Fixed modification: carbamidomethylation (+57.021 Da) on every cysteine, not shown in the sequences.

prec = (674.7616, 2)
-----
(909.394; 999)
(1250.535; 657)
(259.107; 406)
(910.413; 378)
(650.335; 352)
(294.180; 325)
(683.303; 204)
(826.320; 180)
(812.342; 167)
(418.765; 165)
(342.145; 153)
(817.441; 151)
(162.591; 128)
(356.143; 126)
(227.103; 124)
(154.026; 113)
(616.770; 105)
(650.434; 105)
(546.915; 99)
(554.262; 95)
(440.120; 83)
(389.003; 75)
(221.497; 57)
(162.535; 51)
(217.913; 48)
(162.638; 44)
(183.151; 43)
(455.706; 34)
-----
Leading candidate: (pyro)-QFT(ph)PEEEMFK
Probability correct: 0.99
Other contenders: n/a
Modified residues: cyclisation to pyroglutamate on the N-terminus and phosphorylation on T3
Monoisotopic mass: 1347.5094 Da
Error: -0.6 ppm
Explained intensity: 52%
Cleavages seen: 6 of 9
Neutral mass: 1347.509 Da
Order not shown by the fragments: Q1-F2, E7-M8, F9-K10
Fragment assignments:
* 227.103 = int. PE
* 259.107 = b2
* 294.180 = y2
* 342.145 = b3-H3PO4
* 356.143 = int. PEE
* 440.120 = b3
* 554.262 = y4
* 683.303 = y5
* 812.342 = y6
* 826.320 = b7-H3PO4
* 909.394 = y7

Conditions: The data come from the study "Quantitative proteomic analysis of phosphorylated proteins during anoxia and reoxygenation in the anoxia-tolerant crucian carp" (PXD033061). Organism: Carassius carassius. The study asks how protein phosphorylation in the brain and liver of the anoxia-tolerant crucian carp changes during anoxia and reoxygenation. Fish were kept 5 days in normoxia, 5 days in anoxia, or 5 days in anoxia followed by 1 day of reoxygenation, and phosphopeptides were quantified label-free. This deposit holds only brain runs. Recorded for this sample: material: brain; extract: phosphopeptides (TiO2 enrichment). Proteins were proteolysed with trypsin. Analysis was carried out on Q Exactive.